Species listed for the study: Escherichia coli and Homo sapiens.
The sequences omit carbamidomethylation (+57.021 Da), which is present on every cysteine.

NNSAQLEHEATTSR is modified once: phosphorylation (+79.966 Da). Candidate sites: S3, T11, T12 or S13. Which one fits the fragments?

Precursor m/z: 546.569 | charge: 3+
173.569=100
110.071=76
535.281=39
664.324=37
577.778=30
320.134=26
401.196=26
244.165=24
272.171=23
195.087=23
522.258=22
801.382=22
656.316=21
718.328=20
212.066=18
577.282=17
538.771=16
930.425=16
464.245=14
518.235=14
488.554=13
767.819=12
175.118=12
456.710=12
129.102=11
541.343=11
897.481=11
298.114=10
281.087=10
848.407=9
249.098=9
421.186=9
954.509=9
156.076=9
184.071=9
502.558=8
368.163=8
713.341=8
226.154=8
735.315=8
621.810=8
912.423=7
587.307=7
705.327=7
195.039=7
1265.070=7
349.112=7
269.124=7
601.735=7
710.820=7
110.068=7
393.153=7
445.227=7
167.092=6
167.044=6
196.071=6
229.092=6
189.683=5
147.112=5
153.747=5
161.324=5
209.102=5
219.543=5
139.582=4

Answer: S3 (NNS(+79.97)AQLEHEATTSR). The site that agrees with y_7(2+) at 401.196, y_5 at 535.281 and y_6 at 664.324 is S3 and not T11. Fits S3, not T12: y_7(2+) at 401.196, y_5 at 535.281 and y_6 at 664.324. Compatible with y_7(2+) at 401.196, y_5 at 535.281 and y_6 at 664.324: S3. Not compatible: S13.

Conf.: 99%
Peaks accounted for: [(110.071, "immonium H"), (175.118, "y_1"), (212.066, "b_2-NH3"), (229.092, "b_2"), (298.114, "b_3-H3PO4"), (401.196, "y_7(2+)"), (456.710, "y_8-H2O(2+)"), (464.245, "y_4"), (522.258, "y_9(2+)"), (535.281, "y_5"), (577.282, "y_10-H2O(2+)"), (577.778, "y_10-NH3(2+)"), (621.810, "y_11(2+)"), (656.316, "y_12-H3PO4(2+)"), (664.324, "y_6"), (713.341, "y_13-H3PO4(2+)"), (801.382, "y_7"), (912.423, "y_8-H2O"), (930.425, "y_8")]